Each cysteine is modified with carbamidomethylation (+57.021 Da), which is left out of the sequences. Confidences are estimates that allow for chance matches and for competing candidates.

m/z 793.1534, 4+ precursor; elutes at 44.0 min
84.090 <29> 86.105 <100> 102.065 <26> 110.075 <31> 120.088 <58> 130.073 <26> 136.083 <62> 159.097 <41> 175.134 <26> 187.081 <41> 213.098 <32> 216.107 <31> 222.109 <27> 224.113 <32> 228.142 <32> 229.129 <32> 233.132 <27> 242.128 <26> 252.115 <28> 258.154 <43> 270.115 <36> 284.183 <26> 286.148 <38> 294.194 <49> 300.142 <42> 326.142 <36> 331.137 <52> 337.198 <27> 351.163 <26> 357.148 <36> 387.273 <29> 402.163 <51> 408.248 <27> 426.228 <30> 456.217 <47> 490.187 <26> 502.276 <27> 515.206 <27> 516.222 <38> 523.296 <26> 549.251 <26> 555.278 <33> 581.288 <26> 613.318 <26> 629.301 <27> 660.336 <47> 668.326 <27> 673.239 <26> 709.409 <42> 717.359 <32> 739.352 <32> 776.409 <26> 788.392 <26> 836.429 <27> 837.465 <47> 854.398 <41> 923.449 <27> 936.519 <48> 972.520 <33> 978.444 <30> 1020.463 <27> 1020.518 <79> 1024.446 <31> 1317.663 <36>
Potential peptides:
#1 AIGPYSQAIATNDLVFVSGQLGIDASTGEFK | 0.90
Formula: C142H221N35O47; Monoisotopic mass: 3168.5979 Da; Precursor mass error: -4.2 ppm; Residues the ladder does not order: A1-Y5, S6-Q7, I9-A10, T11-I23, T27-K31
Fragment assignments: {"y6-NH3²⁺": 326.142, "b5": 502.276, "y5": 581.288, "y6": 668.326, "b7": 717.359, "y7": 739.352, "b8": 788.392, "y8": 854.398, "b10": 972.520}

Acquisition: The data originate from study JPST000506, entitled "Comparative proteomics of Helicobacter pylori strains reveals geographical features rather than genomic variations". Sample details: organism: Helicobacter pylori. The digestion used trypsin.